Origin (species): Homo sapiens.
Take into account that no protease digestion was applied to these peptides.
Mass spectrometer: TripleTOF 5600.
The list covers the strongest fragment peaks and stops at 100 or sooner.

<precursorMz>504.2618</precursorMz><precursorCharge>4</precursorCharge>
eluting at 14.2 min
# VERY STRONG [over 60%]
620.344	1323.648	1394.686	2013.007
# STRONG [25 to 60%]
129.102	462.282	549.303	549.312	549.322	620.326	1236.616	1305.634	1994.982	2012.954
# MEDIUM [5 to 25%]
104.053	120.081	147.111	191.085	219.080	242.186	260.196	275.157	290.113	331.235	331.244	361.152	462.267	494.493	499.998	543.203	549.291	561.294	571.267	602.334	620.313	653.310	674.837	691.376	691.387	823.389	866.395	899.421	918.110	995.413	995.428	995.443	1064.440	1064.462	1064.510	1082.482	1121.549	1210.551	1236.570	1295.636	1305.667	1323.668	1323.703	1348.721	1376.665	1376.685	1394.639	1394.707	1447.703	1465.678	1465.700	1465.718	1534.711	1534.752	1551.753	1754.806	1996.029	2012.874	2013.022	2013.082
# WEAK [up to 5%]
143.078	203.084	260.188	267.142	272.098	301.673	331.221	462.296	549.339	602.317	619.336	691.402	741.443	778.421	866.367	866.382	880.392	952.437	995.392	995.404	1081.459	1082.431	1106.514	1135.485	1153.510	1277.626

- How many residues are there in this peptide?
  Peptide length = 18 residues.

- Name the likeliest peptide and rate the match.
    LKENERFFGDSAASMAIK (prob. 0.99)

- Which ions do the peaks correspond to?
  104.05 = imm. M; 120.08 = imm. F; 129.10 = y(1)-H2O; 143.08 = internal AA; 147.11 = y(1); 191.09 = internal SM-CO; 203.08 = internal MA; 219.08 = internal SM; 242.19 = b(2); 260.20 = y(2); 275.16 = y(5)++; 290.11 = internal ASM; 301.67 = y(6)-H2O++; 331.24 = y(3); 361.15 = internal AASM; 462.27 = y(4); 500.00 = prec-NH3++++; 549.30 = y(5); 561.29 = b(9)++; 602.33 = y(6)-H2O; 620.34 = y(6); 653.31 = b(11)-H2O++; 691.38 = y(7); 778.42 = y(8); 1064.51 = b(8); 1121.55 = b(9); 1236.62 = b(10); 1295.64 = a(11); 1305.63 = b(11)-H2O; 1323.65 = b(11); 1376.67 = b(12)-H2O; 1394.69 = b(12); 1447.70 = b(13)-H2O; 1465.70 = b(13); 1534.71 = b(14)-H2O; 1754.81 = b(16)